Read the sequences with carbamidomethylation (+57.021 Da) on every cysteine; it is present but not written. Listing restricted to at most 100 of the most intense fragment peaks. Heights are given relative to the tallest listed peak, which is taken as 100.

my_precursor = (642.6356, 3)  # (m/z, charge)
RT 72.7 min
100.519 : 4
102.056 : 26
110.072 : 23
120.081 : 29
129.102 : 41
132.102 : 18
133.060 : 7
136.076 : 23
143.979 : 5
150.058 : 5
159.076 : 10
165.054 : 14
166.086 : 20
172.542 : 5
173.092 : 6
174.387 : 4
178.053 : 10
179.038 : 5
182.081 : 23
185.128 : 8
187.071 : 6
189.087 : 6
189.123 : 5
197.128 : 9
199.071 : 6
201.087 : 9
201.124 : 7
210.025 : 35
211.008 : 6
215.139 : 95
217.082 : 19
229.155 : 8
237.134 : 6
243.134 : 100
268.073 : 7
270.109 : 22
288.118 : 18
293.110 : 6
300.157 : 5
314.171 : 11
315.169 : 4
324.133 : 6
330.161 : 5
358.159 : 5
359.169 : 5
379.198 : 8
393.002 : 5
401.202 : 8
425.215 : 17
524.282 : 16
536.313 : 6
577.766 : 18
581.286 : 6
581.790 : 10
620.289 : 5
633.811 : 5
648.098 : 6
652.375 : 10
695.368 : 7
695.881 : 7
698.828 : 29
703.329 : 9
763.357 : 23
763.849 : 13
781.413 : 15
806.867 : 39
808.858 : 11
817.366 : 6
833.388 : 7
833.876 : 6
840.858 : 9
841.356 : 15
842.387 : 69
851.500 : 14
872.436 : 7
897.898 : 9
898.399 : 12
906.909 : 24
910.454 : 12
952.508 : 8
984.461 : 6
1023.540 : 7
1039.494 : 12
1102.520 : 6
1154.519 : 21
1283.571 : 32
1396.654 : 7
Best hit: LEASEIEDEEEKVSRY
Probability: 99%
PTMs: none
Molecular formula: C81H128N20O34
Mass error: -2.7 ppm
Share of listed intensity explained: 61%
Bond coverage: 14 of 15
From protein: Arf-GAP with Rho-GAP domain, ANK repeat and PH domain-containing protein 1 (ARAP1, Q96P48)
Protein positions: 1052-1067
Precursor neutral mass: 1924.885 Da
Order taken from the database: S14-R15
Matched peaks: 102.056 [Imm-E], 136.076 [Imm-Y], 159.076 [internal-AS], 173.092 [internal-EA-CO], 182.081 [y1], 189.087 [internal-SE-CO], 199.071 [internal-SE-H2O], 201.087 [internal-EA], 215.139 [a2], 217.082 [internal-SE], 243.134 [b2], 270.109 [internal-EAS-H2O], 288.118 [internal-EAS], 314.171 [b3], 358.159 [internal-IED], 401.202 [b4], 425.215 [y3], 524.282 [y4], 577.766 [y9++], 652.375 [y5], 698.828 [y11++], 763.357 [y12++], 781.413 [y6], 806.867 [y13++], 833.388 [y14-H2O++], 833.876 [y14-NH3++], 842.387 [y14++], 897.898 [y15-H2O++], 898.399 [y15-NH3++], 906.909 [y15++], 910.454 [y7], 1039.494 [y8], 1154.519 [y9], 1283.571 [y10], 1396.654 [y11]

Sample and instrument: Origin (species): Homo sapiens. Recorded for this sample: material: prefrontal cortex, sarkosyl-insoluble filament extract; clinical group: FTLD-TDP type C; extract: sarkosyl-insoluble, chymotrypsin digest; fraction: 1. Digest: chymotrypsin. MS/MS on Q Exactive Plus, fragmentation by HCD.